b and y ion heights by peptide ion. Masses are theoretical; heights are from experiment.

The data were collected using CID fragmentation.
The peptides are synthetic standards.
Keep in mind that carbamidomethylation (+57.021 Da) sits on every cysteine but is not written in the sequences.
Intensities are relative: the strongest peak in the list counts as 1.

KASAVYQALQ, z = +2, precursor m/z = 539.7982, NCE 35
m/z 932.520 (1.00) b9+
m/z 879.457 (0.02) y8+
m/z 819.436 (0.26) b8+
m/z 792.425 (0.01) y7+
m/z 748.399 (0.15) b7+
m/z 721.388 (0.04) y6+
m/z 622.320 (0.39) y5+
m/z 620.340 (0.17) b6+
m/z 466.764 (0.10) b9++
m/z 459.256 (0.13) y4+
m/z 457.277 (0.44) b5+
m/z 410.222 (0.06) b8++
m/z 358.208 (0.04) b4+
m/z 331.198 (0.07) y3+
m/z 260.160 (0.11) y2+

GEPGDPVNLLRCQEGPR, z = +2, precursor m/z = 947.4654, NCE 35
m/z 1565.738 (0.02) b14+
m/z 902.426 (0.01) y7+
m/z 854.433 (0.25) y15++
m/z 719.883 (1.00) y12++
m/z 329.193 (0.03) y3+

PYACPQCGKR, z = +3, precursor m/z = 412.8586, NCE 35
m/z 745.377 (0.20) y6+
m/z 717.302 (0.02) b6+
m/z 648.325 (0.01) y5+
m/z 570.258 (0.67) y9++
m/z 531.728 (0.01) b9++
m/z 520.266 (0.16) y4+
m/z 492.191 (0.13) b4+
m/z 488.726 (1.00) y8++
m/z 453.208 (0.25) y7++
m/z 373.192 (0.30) y6++
m/z 360.235 (0.09) y3+
m/z 332.160 (0.06) b3+
m/z 303.214 (0.05) y2+
m/z 261.123 (0.21) b2+
m/z 175.119 (0.04) y1+

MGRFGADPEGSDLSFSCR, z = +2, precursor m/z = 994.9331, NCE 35
m/z 1333.584 (0.01) b13+
m/z 1254.542 (0.89) y11+
m/z 1220.500 (0.11) b12+
m/z 1028.447 (0.07) y9+
m/z 971.425 (0.01) y8+
m/z 961.420 (0.05) b9+
m/z 900.902 (0.01) y16++
m/z 769.366 (0.17) y6+
m/z 735.324 (1.00) b7+

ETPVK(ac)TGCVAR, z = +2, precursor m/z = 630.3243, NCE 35
m/z 1085.530 (0.01) b10+
m/z 1029.551 (0.05) y9+
m/z 833.430 (0.12) y7+
m/z 698.372 (0.02) b6+
m/z 663.324 (0.25) y6+
m/z 597.324 (0.03) b5+
m/z 565.803 (0.01) y10++
m/z 562.277 (0.16) y5+
m/z 515.279 (1.00) y9++
m/z 505.255 (0.03) y4+
m/z 427.219 (0.01) b4+
m/z 417.219 (0.02) y7++
m/z 345.224 (0.02) y3+
m/z 246.156 (0.03) y2+

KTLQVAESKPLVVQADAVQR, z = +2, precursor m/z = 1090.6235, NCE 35
m/z 1878.069 (0.01) b18+
m/z 1709.954 (0.06) y16+
m/z 1707.964 (0.11) b16+
m/z 1610.886 (0.13) y15+
m/z 1592.937 (0.02) b15+
m/z 1539.849 (0.10) y14+
m/z 1521.900 (0.04) b14+
m/z 1410.806 (0.23) y13+
m/z 1393.841 (0.08) b13+
m/z 1323.774 (0.13) y12+
m/z 1294.773 (0.08) b12+
m/z 1195.704 (1.00) b11+
m/z 1098.627 (0.02) y10+
m/z 1082.620 (0.06) b10+
m/z 1026.576 (0.51) y19++
m/z 1003.568 (0.02) b19++
m/z 985.568 (0.46) b9+
m/z 976.052 (0.06) y18++
m/z 939.538 (0.02) b18++
m/z 919.510 (0.03) y17++
m/z 886.474 (0.15) y8+
m/z 857.473 (0.11) b8+
m/z 855.481 (0.02) y16++
m/z 854.486 (0.02) b16++
m/z 805.947 (0.01) y15++
m/z 787.406 (0.10) y7+
m/z 770.441 (0.12) b7+
m/z 705.907 (0.01) y13++
m/z 659.347 (0.04) y6+
m/z 641.398 (0.04) b6+
m/z 598.343 (0.01) y11++
m/z 588.310 (0.03) y5+
m/z 570.361 (0.05) b5+
m/z 541.814 (0.02) b10++
m/z 473.283 (0.18) y4+

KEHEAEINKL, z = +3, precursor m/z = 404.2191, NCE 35
m/z 951.453 (0.02) b8+
m/z 837.410 (0.01) b7+
m/z 724.326 (0.02) b6+
m/z 687.404 (0.04) y6+
m/z 616.366 (0.16) y5+
m/z 595.283 (0.02) b5+
m/z 541.777 (0.13) y9++
m/z 540.278 (0.25) b9++
m/z 524.246 (0.05) b4+
m/z 487.324 (0.16) y4+
m/z 477.256 (0.02) y8++
m/z 476.230 (0.06) b8++
m/z 419.209 (0.06) b7++
m/z 395.204 (1.00) b3+
m/z 374.240 (0.11) y3+
m/z 362.667 (0.20) b6++
m/z 344.205 (0.04) y6++
m/z 308.687 (0.01) y5++
m/z 298.145 (0.17) b5++
m/z 262.627 (0.08) b4++
m/z 260.197 (0.12) y2+
m/z 258.145 (0.01) b2+
m/z 244.166 (0.04) y4++
m/z 198.106 (0.02) b3++
m/z 187.624 (0.04) y3++
m/z 132.102 (0.16) y1+
m/z 130.602 (0.02) y2++

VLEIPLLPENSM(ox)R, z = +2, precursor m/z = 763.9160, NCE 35
m/z 1314.672 (0.02) y11+
m/z 1185.630 (0.04) y10+
m/z 1072.546 (1.00) y9+
m/z 975.493 (0.02) y8+
m/z 862.409 (0.09) y7+
m/z 778.507 (0.20) b7+
m/z 749.325 (0.50) y6+
m/z 665.423 (0.15) b6+
m/z 657.840 (0.02) y11++
m/z 593.318 (0.07) y10++
m/z 552.339 (0.02) b5+
m/z 536.776 (0.12) y9++
m/z 523.229 (0.01) y4+
m/z 455.286 (0.19) b4+
m/z 342.202 (0.16) b3+